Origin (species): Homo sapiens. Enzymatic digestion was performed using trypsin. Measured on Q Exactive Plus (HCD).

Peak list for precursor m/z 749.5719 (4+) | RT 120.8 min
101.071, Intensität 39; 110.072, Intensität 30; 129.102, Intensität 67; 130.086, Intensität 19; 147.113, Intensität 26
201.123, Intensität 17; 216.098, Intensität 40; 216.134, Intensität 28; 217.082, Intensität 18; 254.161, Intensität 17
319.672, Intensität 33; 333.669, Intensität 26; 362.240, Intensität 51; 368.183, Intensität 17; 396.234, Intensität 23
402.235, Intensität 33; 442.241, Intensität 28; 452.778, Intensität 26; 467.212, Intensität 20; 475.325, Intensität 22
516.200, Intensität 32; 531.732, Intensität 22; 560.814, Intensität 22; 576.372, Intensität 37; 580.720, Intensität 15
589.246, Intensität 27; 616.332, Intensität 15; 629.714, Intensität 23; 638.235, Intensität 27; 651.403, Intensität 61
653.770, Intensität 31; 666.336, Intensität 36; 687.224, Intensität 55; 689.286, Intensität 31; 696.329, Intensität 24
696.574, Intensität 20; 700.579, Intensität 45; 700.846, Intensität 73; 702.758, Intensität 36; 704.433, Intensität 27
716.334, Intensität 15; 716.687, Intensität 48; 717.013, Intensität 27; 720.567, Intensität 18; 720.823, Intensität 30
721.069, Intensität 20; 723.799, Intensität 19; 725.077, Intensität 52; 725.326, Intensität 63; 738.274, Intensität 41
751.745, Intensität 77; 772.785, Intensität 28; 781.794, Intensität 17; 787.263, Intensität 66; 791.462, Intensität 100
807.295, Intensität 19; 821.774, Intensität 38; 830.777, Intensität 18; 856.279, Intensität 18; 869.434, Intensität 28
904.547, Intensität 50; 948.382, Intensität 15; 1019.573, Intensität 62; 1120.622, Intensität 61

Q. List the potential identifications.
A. GLRDSHS(+79.97)S(+79.97)EEDEASSQTDLSQTISKK
How sure: 95%

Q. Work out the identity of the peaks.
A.
147.113,y1
362.240,y3
475.325,y4
576.372,y5
704.433,y6
791.462,y7
396.234,y7 2+
904.547,y8
452.778,y8 2+
1019.573,y9
1120.622,y10
560.814,y10 2+
869.434,y16 2+
442.241,b4
666.336,b6
333.669,b6 2+
629.714,b10 2+
687.224,b11 2+
751.745,b12 2+
787.263,b13 2+
830.777,b14 2+
807.295,b21 3+
129.102,y1-H2O
130.086,y1-NH3
616.332,y11-NH3 2+
368.183,b7-H3PO4 2+
516.200,b9-H3PO4 2+
580.720,b10-H3PO4 2+
638.235,b11-H3PO4 2+
702.758,b12-H3PO4 2+
738.274,b13-H3PO4 2+
781.794,b14-H3PO4 2+
821.774,b14-H2O 2+
725.077,precursor-H3PO4 4+
201.123,int LS
216.098,int SQ
216.134,int SK
217.082,int TD
101.071,immonium Q
110.072,immonium H
725.326,precursor-H3PO4 4+ iso1

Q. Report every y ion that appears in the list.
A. y1, y3, y4, y5, y6, y7, y8, y9, y10 and y16.

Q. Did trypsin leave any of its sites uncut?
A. Number missed: 2, directly after R3 and K25.

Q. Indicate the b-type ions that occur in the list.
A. b4, b6, b10, b11, b12, b13, b14 and b21.